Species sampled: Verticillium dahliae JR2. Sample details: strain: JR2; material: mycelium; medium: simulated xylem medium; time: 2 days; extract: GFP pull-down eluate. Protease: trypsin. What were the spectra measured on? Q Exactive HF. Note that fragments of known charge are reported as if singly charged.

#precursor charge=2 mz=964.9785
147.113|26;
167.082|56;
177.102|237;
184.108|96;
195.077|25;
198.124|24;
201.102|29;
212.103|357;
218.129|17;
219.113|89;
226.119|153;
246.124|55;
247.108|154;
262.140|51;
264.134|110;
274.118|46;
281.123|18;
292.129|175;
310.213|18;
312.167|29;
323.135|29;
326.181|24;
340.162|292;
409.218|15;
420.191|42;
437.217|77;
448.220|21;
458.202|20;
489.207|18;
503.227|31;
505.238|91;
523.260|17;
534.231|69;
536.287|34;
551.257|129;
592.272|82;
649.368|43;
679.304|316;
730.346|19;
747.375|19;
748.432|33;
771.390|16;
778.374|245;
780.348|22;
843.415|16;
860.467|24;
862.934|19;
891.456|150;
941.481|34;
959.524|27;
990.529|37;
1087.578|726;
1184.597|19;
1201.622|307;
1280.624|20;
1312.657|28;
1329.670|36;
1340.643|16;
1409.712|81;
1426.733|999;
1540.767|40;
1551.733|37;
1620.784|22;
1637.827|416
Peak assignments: 1426.733 -> y13+, 1087.578 -> y10+, 1637.827 -> y15+, 212.103 -> PN internal, 679.304 -> y6+, 1201.622 -> y11+, 340.162 -> NPQ internal, 778.374 -> y7+, 177.102 -> a1+, 292.129 -> b2+, 226.119 -> PQ internal, 891.456 -> y8+, 551.257 -> PNPQN internal, 264.134 -> a2+, 184.108 -> PN-CO internal, 505.238 -> y4+, 592.272 -> y5+, 1409.712 -> y13-NH3+, 437.217 -> PNPQ internal, 262.140 -> y2+, 274.118 -> b2-H2O+, 649.368 -> PQNPVI internal, 1540.767 -> y14+, 990.529 -> y9+, 1329.670 -> y12+, 536.287 -> PQNPV internal, 503.227 -> b4+, 1312.657 -> y12-NH3+, 147.113 -> y1+, 198.124 -> PQ-CO internal, 448.220 -> y3+, 862.934 -> y16++, 1184.597 -> y11-NH3+, 310.213 -> PVI internal
What it could be:
- (cam)-FSPNPQNPVIVSSGWDK | fairly high, 90%
Modifications: carbamidomethylation on the N-terminus | Molecular formula: C87H129N23O27 | Matched intensity: 85% | Cleavages seen: 16 of 16 | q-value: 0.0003 | From protein: Uncharacterized protein (BJF96_g993, A0A2J8FT54) | Protein's organism: Verticillium dahliae | Measured neutral mass: 1927.942 Da